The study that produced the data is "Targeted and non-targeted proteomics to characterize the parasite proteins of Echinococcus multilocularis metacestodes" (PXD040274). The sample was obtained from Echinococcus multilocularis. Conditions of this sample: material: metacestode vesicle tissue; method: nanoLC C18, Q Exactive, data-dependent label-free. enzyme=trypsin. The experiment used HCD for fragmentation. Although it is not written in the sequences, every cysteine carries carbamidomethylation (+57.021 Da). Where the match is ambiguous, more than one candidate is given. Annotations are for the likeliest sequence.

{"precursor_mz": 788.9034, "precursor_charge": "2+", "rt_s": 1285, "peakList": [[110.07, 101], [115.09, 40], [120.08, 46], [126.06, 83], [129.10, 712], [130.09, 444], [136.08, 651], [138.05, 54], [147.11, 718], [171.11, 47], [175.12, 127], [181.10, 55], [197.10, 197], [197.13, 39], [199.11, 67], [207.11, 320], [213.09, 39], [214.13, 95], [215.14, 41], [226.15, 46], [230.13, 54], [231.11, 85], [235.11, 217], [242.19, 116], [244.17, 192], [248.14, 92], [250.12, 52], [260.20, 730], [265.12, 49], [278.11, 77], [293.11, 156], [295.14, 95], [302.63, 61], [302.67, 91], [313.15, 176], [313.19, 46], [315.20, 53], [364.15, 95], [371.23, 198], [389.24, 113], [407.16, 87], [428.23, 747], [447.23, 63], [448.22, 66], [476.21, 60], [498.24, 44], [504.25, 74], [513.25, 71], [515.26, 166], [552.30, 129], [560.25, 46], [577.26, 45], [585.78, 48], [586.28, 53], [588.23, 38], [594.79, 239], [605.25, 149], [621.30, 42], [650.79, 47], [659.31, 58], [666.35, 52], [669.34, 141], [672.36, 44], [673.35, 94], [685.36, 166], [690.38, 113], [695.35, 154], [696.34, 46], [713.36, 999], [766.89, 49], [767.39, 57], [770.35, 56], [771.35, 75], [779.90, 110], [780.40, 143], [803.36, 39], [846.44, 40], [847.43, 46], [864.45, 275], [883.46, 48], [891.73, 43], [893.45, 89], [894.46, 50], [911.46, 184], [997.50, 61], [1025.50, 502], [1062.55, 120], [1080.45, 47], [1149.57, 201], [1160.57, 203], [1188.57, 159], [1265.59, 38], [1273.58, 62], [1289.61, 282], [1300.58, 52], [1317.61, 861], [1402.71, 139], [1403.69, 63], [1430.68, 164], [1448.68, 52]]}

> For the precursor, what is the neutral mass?
1575.792 Da, calculated as (m/z − 1.00728) × 2.

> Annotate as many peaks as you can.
{"129.10": "y1-H2O", "130.09": "y1-NH3", "136.08": "Y immonium", "147.11": "y1", "171.11": "int. PT-CO", "181.10": "int. PT-H2O", "197.10": "b2-NH3", "199.11": "int. PT", "214.13": "b2", "242.19": "y2-H2O", "250.12": "int. NY-CO", "260.20": "y2", "265.12": "int. YE-CO", "278.11": "int. NY", "293.11": "int. YE", "295.14": "int. PTN-H2O", "313.15": "int. PTN", "371.23": "y3-H2O", "389.24": "y3", "407.16": "int. NYE", "428.23": "b4", "447.23": "b9-H2O 2+", "476.21": "int. PTNY", "504.25": "b10-H2O 2+", "513.25": "b10 2+", "515.26": "b5", "552.30": "y4", "585.78": "b11-H2O 2+", "586.28": "b11-NH3 2+", "594.79": "b11 2+", "605.25": "int. PTNYE", "650.79": "b12-NH3 2+", "659.31": "b12 2+", "666.35": "y5", "685.36": "a7", "695.35": "b7-H2O", "696.34": "b7-NH3", "713.36": "b7", "767.39": "y6", "779.90": "prec-H2O 2+", "780.40": "prec-H2O 2+ 13C", "846.44": "y7-H2O", "864.45": "y7", "883.46": "a9", "893.45": "b9-H2O", "911.46": "b9", "997.50": "a10", "1025.50": "b10", "1062.55": "y9", "1149.57": "y10", "1160.57": "a11", "1188.57": "b11", "1289.61": "a12", "1300.58": "b12-NH3", "1317.61": "b12", "1430.68": "b13"}

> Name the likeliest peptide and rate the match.
GRVDSPTPTNYELK
Probability correct: 99%

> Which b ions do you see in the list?
b2, b4, b5, b7, b9, b10, b11, b12 and b13.

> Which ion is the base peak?
The ion b7 gives the peak at m/z 713.36; it corresponds to the first 7 residues (GRVDSPT), charge 1+.